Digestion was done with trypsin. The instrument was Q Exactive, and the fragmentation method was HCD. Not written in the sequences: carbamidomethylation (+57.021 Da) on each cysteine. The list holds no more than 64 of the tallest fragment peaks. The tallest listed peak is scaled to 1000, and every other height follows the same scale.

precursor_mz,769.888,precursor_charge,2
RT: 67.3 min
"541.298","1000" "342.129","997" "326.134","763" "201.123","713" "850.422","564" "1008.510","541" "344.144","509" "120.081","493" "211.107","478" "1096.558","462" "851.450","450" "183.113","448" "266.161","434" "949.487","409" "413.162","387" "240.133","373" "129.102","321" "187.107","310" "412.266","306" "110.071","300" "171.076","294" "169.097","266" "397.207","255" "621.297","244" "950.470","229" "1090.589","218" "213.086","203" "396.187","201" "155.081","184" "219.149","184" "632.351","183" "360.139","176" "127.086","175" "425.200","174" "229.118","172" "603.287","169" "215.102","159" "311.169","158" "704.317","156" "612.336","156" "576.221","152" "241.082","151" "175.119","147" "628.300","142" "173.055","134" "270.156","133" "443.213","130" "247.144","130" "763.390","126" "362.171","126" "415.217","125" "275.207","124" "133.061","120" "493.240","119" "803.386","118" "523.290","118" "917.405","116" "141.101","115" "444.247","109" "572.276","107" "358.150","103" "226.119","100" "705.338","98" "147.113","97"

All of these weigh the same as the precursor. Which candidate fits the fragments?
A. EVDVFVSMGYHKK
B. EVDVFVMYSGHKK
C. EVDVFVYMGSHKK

The answer is A. Matched b and y fragment ions: 11 for A, 9 for B and 9 for C.

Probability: 0.99
Matched peaks: 110.071 (immonium H), 120.081 (immonium F), 129.102 (y1-H2O), 147.113 (y1), 201.123 (a2), 211.107 (b2-H2O), 229.118 (b2), 275.207 (y2), 326.134 (b3-H2O), 344.144 (b3), 358.150 (int(GYH)), 362.171 (int(DVF)), 412.266 (y3), 415.217 (a4), 425.200 (b4-H2O), 443.213 (b4), 572.276 (b5-H2O), 632.351 (y5), 763.390 (y6), 850.422 (y7), 949.487 (y8), 1096.558 (y9)